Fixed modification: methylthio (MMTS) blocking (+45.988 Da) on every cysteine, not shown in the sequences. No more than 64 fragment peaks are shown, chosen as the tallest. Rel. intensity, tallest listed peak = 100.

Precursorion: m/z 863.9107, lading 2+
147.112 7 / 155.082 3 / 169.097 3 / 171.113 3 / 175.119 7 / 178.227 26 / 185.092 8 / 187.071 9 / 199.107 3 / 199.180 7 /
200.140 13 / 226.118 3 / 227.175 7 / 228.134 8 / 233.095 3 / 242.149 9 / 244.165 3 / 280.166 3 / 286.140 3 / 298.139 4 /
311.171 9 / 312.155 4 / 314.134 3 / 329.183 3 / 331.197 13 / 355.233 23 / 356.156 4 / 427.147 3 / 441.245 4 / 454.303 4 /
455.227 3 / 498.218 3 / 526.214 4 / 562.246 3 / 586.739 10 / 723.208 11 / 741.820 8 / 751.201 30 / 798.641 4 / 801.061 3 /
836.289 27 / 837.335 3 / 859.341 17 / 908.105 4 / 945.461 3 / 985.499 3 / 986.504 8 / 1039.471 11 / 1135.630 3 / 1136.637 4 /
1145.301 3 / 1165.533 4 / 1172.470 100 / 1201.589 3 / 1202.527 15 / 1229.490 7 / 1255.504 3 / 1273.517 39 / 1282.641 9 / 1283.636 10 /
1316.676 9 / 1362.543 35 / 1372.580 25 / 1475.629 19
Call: LLQVTPTDSGEYVCR
Assignment confidence: highly likely, 90%
PTMs: only the fixed ones | Molecular formula: C73H119N19O25S2 | Calculated mass: 1725.8066 Da | Mass error: +0.1 ppm | Intensity explained: 41% | Cleavages seen: 6 of 14 | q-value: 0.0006 | Protein match: Basement membrane-specific heparan sulfate proteoglycan core protein (Hspg2, E9PZ16) | Position in protein: 2488-2502 | Taxon: Mus musculus | Order not fixed by the main ion series: P6-D8, S9-C14
Identified fragments: y1 at 175.119, y7 at 859.341, y10 at 1172.470, y10^2 at 586.739, y11 at 1273.517, y12 at 1372.580, b2 at 227.175, b3 at 355.233, b4 at 454.303, y11-H2O at 1255.504, y13-H2O^2 at 741.820, a2 at 199.180, int(QVT-H2O) at 311.171, int(PTD) at 314.134, int(QVT) at 329.183

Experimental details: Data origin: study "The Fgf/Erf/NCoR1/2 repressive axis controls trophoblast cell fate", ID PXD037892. Organism of origin: Mus musculus. Recorded for this sample: strain: TSGFP trophoblast stem cell line; material: trophoblast stem cells; genotype: Tbl1x-3xFlag overexpression; treatment: PD0325901; dose: 3 µM; extract: anti-FLAG co-immunoprecipitation of nuclear extract, on-bead digest; method: Orbitrap Fusion Lumos. Cleaved with trypsin. Dissociation method: HCD.